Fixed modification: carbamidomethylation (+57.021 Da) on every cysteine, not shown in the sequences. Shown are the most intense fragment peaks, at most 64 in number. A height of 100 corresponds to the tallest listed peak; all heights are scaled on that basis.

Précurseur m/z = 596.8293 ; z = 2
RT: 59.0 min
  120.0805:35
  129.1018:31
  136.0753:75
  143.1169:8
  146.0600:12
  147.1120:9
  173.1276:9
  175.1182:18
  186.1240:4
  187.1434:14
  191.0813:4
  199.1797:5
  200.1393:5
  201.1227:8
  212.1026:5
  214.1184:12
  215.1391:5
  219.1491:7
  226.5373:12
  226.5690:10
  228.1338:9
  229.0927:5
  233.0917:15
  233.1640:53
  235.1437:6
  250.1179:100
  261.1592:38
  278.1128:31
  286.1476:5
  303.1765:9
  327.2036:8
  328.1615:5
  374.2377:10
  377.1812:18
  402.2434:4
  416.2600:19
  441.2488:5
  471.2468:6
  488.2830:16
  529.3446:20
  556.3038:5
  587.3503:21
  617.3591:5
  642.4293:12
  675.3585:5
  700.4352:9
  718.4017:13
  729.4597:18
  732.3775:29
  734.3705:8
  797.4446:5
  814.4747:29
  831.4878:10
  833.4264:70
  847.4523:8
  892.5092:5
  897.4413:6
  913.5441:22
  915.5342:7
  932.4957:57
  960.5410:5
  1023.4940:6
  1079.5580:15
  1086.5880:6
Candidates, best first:
* IFVTGCLVQR (confidence 99%)
Modifications: only the fixed ones; Backbone bonds with an ion: 8 of 9; Protein: Ribosomal protein uS12 methylthiotransferase RimO (rimO, H9UDW7); Position in protein: 79-88; Observed mass: 1191.644 Da
Matched peaks: {"imm F": 120.0805, "y1": 175.1182, "a2": 233.1640, "b2": 261.1592, "y2-NH3": 286.1476, "y2": 303.1765, "y3": 402.2434, "y5": 675.3585, "y6": 732.3775, "y7": 833.4264, "y8": 932.4957, "y9": 1079.5580}
Likely interfering peptide: NYVNIVNNLK, 2+, precursor 595.83. Ions: y1 147.1120, b2 278.1128, y3 374.2377, b3 377.1812, y4 488.2830, y5 587.3503, y6 700.4352, y7 814.4747, y8 913.5441

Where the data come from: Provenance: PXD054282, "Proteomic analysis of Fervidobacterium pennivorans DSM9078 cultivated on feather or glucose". Sample: Fervidobacterium pennivorans DSM 9078. Recorded for this sample: strain: DSM 9078; genome: CP003260. Peptides were produced with trypsin as the protease. Instrument of acquisition: Orbitrap Exploris 480.